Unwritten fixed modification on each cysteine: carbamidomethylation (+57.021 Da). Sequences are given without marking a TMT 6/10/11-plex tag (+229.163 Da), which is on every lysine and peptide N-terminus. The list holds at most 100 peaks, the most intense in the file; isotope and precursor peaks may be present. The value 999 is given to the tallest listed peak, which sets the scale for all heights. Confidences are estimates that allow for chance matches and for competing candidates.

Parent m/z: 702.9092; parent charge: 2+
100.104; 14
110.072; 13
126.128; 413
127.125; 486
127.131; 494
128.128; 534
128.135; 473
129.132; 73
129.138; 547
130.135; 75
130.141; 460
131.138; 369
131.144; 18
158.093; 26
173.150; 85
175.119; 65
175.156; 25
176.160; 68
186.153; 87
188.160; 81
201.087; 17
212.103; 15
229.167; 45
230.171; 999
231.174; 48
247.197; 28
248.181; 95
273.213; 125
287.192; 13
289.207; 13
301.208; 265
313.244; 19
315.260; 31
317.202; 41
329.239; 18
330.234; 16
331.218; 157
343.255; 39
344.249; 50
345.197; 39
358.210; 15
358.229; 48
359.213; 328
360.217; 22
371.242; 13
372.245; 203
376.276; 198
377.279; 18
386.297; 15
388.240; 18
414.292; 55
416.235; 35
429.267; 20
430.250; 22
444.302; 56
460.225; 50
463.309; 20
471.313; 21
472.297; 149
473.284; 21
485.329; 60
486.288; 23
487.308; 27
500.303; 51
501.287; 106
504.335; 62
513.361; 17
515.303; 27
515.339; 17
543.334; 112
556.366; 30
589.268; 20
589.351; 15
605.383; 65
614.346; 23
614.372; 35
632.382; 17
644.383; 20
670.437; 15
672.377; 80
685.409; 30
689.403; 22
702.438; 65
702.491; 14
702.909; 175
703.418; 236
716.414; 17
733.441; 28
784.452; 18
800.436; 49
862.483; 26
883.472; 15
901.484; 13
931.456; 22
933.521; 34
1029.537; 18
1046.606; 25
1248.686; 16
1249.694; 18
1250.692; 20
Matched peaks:
- cleaved tag, 230.171
- tag reporter, 129.138
- tag reporter, 128.128
- tag reporter, 127.131
- tag reporter, 127.125
- tag reporter, 128.135
- tag reporter, 130.141
- tag reporter, 126.128
- tag reporter, 131.138
- b1, 359.213
- y1, 376.276
- p++, 702.909
- a1, 331.218
- b2, 472.297
- b3, 543.334
- b4, 672.377
- tag reporter, 130.135
- tag reporter, 129.132
- y3, 605.383
- y2, 504.335
- a2, 444.302
- b5, 800.436
- cleaved tag isotope, 231.174
- y6, 933.521
- y4, 733.441
- y2-NH3, 487.308
- y5, 862.483
- y7, 1046.606
- b1 isotope, 360.217
- a4, 644.383
- tag reporter, 131.144
- y1 isotope, 377.279
- b7, 1029.537
- a3, 515.339
- y4-NH3, 716.414
- b6-H2O, 883.472
- b6, 901.484
Rank 1: ELAEQTQK - 99%
Modified residues: only the fixed ones
Molecular formula: C55[13C]8H107N13[15N]2O20
Mass error: +0.9 ppm
Protein match: RNA helicase (EMIHUDRAFT_451926, R1BUL9)
Stretches of unproven order: none

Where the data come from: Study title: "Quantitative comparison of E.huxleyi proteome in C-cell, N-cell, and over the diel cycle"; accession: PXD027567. Species sampled: Emiliania huxleyi. The digest was prepared with trypsin. Acquired on Q Exactive HF with HCD.